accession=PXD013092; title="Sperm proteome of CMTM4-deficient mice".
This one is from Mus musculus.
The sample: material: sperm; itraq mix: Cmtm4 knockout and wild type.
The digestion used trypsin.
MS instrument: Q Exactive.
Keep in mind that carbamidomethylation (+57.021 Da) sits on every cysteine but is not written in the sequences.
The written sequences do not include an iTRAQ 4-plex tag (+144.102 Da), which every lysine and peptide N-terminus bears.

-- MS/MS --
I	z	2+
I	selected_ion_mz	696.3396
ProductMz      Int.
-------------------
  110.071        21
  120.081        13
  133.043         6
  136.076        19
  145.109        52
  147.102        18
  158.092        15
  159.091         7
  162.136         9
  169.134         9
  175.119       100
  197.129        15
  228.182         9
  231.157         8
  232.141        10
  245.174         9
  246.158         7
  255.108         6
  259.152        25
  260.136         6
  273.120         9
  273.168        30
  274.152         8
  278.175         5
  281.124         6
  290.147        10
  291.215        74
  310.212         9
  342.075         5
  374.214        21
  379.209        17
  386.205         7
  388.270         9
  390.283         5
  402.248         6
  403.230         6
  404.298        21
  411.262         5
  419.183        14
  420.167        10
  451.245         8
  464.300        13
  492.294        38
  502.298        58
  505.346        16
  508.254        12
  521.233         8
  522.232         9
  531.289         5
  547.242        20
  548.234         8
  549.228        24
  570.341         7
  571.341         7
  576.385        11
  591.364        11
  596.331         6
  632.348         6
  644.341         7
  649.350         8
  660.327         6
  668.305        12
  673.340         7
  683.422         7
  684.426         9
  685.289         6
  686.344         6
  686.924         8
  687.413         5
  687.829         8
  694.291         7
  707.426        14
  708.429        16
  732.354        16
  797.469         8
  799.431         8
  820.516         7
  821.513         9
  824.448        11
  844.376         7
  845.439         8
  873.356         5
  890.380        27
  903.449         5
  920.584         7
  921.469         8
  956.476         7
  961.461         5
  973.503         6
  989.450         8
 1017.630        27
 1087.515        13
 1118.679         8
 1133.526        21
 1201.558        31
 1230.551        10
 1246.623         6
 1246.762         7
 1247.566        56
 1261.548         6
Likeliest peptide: NCQLS(+27.99)DVLDR
Confidence in the match: high
Other contenders: -
PTMs: formylation on S5
Elemental formula: C53[13C]3H94N17[15N]O21S
Mass error: +1.0 ppm
Intensity explained: 32%
Bonds covered: 8 of 9
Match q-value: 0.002
Species: Mus musculus
Residues whose order the peaks leave open: S5-D6
Peak identities: 175.119 = y1 +R | 290.147 = y2 +D | 403.230 = y3 +L | 502.298 = y4 +V | 732.354 = y6 +S(+27.99)D | 845.439 = y7 +L | 973.503 = y8 +Q | 1133.526 = y9 +C | 259.152 = b1 +N | 419.183 = b2 +C | 547.242 = b3 +Q | 660.327 = b4 +L | 890.380 = b6 +S(+27.99)D | 989.450 = b7 +V | 158.092 = y1-NH3 | 273.120 = y2-NH3 | 386.205 = y3-NH3 | 956.476 = y8-NH3 | 873.356 = b6-NH3 | 231.157 = a1 | 687.829 = p-NH3++ | 133.043 = immonium C(cam) | 145.109 = whole tag